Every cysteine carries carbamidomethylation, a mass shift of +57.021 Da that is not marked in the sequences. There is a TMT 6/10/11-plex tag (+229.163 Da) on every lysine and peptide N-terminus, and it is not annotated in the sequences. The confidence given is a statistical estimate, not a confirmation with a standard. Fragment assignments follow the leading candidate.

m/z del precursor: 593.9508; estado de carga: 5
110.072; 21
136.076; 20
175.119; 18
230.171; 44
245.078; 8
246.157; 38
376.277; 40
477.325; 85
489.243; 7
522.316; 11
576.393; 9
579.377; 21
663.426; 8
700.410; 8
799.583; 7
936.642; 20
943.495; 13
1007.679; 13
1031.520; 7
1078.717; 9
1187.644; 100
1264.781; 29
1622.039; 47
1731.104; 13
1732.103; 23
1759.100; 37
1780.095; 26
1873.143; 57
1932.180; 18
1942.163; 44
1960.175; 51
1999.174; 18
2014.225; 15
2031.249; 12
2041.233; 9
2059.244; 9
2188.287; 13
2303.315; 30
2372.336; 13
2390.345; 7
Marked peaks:
376.277	y1
477.325	y2
576.393	y3
663.426	y4
799.583	b3
936.642	b4
1007.679	b5
1078.717	b6
1264.781	b8
1622.039	b9
1759.100	b10
1873.143	b11
1960.175	b12
2059.244	b13
2188.287	b14
2303.315	b15
2390.345	b16
1942.163	b12-H2O
2041.233	b13-H2O
2372.336	b16-H2O
1731.104	a10
1932.180	a12
2031.249	a13
245.078	int ED
110.072	imm H
230.171	tag ion
1732.103	a10 M+1
Candidate: IKVHAAADKHNSVEDSVTK [very high]
Modifications: only the fixed ones
Elemental formula: C119[13C]16H225N31[15N]4O38
Theoretical neutral mass: 2964.7168 Da
Matched intensity: 69%
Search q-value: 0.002
Protein: Cyclin-T1 (CCNT1, O60563)
Location: 484-502
Species: Homo sapiens
Precursor neutral mass: 2964.718 Da

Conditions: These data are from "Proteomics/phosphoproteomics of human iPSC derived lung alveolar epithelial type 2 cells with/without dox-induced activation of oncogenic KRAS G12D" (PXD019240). The sample comes from Homo sapiens. Experimental condition: strain: iPSC line with NKX2-1 GFP and SFTPC tdTomato reporters; material: iPSC-derived alveolar epithelial type 2 cells; genotype: doxycycline-inducible KRAS G12D in AAVS1; extract: whole proteome; tmt mix: doxycycline vs vehicle. The peptides result from digestion with trypsin. The spectra were recorded on Q Exactive HF-X. Processing: isotope clusters collapsed and converted to charge 1; other peaks left as measured.